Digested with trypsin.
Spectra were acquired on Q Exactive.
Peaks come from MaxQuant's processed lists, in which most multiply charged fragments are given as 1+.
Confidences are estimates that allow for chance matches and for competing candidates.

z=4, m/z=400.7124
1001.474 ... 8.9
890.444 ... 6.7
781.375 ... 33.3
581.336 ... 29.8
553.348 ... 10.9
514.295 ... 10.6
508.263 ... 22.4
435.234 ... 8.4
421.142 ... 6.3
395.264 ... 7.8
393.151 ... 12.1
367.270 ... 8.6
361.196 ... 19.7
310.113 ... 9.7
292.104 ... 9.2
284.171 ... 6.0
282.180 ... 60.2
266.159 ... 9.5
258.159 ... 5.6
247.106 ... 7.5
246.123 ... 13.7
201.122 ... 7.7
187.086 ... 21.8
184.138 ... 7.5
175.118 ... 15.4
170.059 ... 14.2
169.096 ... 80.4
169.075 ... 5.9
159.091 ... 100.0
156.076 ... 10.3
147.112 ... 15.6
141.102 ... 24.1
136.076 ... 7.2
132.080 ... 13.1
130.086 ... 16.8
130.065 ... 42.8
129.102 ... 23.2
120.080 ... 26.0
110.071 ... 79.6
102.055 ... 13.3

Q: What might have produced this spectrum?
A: PAIIWEGDHPSLHK
ID confidence: near certain

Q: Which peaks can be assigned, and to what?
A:
147.112	y1
284.171	y2
890.444	y8
169.096	b2
282.180	b3
395.264	b4
581.336	b5
129.102	y1-18
130.086	y1-17
266.159	y2-18
1001.474	b9-18
141.102	a2
367.270	a4
553.348	a5
201.122	internal-SL
310.113	internal-GDH
435.234	internal-HPSL
102.055	imm. E
110.071	imm. H
159.091	imm. W

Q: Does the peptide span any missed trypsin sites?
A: There are none.

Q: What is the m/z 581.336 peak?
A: The signal at m/z 581.336 corresponds to b5, namely the first 5 residues (PAIIW), charge 1+.

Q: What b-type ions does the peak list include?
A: b2, b3, b4 and b5.

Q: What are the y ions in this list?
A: y1, y2 and y8.